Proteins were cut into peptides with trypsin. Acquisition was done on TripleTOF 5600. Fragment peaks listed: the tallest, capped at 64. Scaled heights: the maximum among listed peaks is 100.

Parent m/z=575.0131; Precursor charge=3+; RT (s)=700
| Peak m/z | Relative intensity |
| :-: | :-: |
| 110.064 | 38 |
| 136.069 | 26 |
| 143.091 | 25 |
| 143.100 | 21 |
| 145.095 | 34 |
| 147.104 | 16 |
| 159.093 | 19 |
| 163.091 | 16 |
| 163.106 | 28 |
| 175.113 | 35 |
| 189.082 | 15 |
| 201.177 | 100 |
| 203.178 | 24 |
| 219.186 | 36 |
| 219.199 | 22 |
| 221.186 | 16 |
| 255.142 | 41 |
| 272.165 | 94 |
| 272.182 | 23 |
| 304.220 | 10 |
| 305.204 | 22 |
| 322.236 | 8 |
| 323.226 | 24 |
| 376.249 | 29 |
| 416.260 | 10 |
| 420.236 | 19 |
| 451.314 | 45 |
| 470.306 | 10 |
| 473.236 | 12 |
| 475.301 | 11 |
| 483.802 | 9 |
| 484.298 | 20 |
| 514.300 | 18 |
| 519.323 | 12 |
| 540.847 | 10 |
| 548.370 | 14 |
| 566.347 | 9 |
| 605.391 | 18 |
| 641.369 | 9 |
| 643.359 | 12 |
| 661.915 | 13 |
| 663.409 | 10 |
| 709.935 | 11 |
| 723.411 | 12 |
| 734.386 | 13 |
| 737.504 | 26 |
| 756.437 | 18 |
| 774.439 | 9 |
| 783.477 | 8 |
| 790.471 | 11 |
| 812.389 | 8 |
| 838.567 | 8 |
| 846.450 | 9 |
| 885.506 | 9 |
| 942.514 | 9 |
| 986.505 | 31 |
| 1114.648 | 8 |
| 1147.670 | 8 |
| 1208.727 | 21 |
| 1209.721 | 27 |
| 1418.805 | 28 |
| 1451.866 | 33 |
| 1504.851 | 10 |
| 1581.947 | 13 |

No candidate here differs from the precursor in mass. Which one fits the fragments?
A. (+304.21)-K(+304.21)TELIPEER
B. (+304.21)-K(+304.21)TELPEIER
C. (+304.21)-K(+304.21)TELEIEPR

Chosen: C ((+304.21)-K(+304.21)TELEIEPR).

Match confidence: very high, 99%
Fragment annotation: 514.300 = y4, 756.437 = y6, 986.505 = y8, 737.504 = b1, 838.567 = b2, 484.298 = b3²⁺, 540.847 = b4²⁺, 1209.721 = b5, 661.915 = b6²⁺, 1451.866 = b7, 255.142 = y2-NH3, 475.301 = b3-H2O²⁺